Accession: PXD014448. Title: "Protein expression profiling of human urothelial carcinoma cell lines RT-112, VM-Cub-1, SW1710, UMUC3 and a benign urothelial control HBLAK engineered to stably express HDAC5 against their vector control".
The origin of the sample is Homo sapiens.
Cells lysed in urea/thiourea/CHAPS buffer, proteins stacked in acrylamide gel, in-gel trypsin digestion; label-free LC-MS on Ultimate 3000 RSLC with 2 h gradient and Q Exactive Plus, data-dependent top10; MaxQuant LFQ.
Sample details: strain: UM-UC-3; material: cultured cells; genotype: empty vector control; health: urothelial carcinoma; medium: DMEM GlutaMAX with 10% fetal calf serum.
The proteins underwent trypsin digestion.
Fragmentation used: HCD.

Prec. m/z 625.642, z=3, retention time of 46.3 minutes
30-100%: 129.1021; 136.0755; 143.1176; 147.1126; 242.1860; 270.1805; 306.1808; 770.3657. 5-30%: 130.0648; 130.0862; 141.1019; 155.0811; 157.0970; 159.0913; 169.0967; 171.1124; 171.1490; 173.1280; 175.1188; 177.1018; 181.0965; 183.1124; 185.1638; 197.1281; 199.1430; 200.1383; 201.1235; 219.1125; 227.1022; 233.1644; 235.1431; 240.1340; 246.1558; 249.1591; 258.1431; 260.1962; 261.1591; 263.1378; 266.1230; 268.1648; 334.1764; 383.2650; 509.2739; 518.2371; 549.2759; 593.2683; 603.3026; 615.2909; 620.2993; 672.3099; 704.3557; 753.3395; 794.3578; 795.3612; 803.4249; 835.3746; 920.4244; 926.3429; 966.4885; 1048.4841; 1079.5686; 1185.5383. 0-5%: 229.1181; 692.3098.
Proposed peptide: (+57.02)-IYVASVHQDLSDDDIK
Confidence: 90%
Other contenders: -
Molecular formula: C81H127N21O30
Calculated mass: 1873.9058 Da
Matched intensity: 46%
Bond coverage: 8 of 15
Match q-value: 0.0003
Protein: Poly(U)-binding-splicing factor PUF60 (PUF60, Q9UHX1)
Protein positions: 228-243
Species: Homo sapiens
Precursor neutral mass: 1873.904 Da
Residues whose order the peaks leave open: V3-V6, D9-L10, S11-D14
Fragment assignments:
y(1)-H2O	129.1021
y(1)-NH3	130.0862
immonium Y	136.0755
a(1)	143.1176
y(1)	147.1126
b(1)	171.1124
int(VAS-H2O)	240.1340
y(2)-H2O	242.1860
int(VAS)	258.1431
y(2)	260.1962
a(2)	306.1808
b(2)	334.1764
y(10)²⁺	593.2683
y(6)	692.3098
y(8)	920.4244
y(9)	1048.4841
y(10)	1185.5383